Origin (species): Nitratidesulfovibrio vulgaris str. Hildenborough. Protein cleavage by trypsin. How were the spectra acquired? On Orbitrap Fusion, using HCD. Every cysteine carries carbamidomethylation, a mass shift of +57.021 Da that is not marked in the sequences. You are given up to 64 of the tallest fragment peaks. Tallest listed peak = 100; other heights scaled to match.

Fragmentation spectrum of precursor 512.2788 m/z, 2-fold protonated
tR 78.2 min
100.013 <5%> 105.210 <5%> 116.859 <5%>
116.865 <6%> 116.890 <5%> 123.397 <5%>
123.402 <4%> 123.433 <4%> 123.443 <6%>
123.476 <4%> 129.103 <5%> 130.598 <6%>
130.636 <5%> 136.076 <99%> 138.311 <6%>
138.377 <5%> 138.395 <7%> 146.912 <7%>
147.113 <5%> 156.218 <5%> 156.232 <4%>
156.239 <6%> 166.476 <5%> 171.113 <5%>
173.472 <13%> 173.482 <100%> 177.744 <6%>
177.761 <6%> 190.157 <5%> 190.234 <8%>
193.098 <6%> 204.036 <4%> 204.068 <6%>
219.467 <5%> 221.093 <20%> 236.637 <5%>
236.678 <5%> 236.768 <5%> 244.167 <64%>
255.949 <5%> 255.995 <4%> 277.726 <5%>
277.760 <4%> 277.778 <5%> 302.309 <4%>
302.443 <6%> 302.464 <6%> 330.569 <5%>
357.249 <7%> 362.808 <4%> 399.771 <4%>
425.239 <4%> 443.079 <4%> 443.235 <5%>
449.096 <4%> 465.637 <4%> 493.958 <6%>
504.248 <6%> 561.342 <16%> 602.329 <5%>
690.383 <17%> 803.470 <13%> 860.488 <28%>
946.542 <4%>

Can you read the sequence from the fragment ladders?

Neutral precursor mass: 1022.543 Da, from m/z 512.2788 at charge 2+.

Reading the y ions from the C-terminus, with water plus a proton (19.018) as the start:
y1 147.113: +128.095 = K
y2 244.167: +97.054 = P
y3 357.249: +113.082 = L/I
y5 561.342: +204.093 = a gap (could be F + G, in either order)
y6 690.383: +129.041 = E
y7 803.470: +113.087 = L/I
y8 860.488: +57.018 = G
What is left from the last y ion to MH+: 163.06 = Y

Together the steps give YGLE<gap 204.093>LPK, with each open stretch written as its mass. Each L may be isoleucine.

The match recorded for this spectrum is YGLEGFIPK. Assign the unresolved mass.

204.093: GF, 204.090 by calculation
Total: 1022.544 Da calculated, 1022.543 Da from the precursor.

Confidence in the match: 0.99
Peaks accounted for: {"129.103": "y1-18", "136.076": "immonium Y", "147.113": "y1", "171.113": "internal GL", "193.098": "a2", "221.093": "b2", "244.167": "y2", "357.249": "y3", "561.342": "y5", "690.383": "y6", "803.470": "y7", "860.488": "y8"}